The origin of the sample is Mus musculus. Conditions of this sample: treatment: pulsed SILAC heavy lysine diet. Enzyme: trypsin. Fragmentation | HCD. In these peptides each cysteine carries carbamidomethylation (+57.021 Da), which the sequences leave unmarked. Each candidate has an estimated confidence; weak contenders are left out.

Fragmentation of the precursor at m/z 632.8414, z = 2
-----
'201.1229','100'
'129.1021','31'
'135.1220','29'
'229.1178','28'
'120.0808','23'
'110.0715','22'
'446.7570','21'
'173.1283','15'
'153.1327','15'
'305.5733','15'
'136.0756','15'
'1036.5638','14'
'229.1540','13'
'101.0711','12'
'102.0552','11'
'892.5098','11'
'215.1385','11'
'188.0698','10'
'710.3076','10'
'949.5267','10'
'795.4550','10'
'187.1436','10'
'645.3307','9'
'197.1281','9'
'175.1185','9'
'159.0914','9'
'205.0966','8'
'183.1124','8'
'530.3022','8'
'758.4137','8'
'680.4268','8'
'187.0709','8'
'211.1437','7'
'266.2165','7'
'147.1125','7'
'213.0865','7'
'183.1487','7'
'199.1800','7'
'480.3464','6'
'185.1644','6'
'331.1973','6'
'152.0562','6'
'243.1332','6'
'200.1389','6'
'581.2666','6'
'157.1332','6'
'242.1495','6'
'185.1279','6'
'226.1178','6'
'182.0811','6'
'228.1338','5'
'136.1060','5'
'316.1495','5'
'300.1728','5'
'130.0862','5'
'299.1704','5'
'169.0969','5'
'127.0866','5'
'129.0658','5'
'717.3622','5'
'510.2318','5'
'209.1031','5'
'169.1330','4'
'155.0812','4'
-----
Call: DLSGPDAETLLK[Label:13C(6)]
Chance of being right: 99%
PTMs: a heavy SILAC label on K12
Precursor mass error: +2.3 ppm
Explained intensity: 40%
Bonds covered: 8 of 11
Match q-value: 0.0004
Organism: Mus musculus
Fragment matches:
- a2, 201.12
- y1-H2O, 135.12
- b2, 229.12
- y8(2+), 446.76
- y1, 153.13
- y10, 1036.56
- imm. E, 102.06
- y8, 892.51
- y9, 949.53
- y7, 795.46
- y6, 680.43
- y2, 266.22
- y4, 480.35
- y1-NH3, 136.11
- b3, 316.15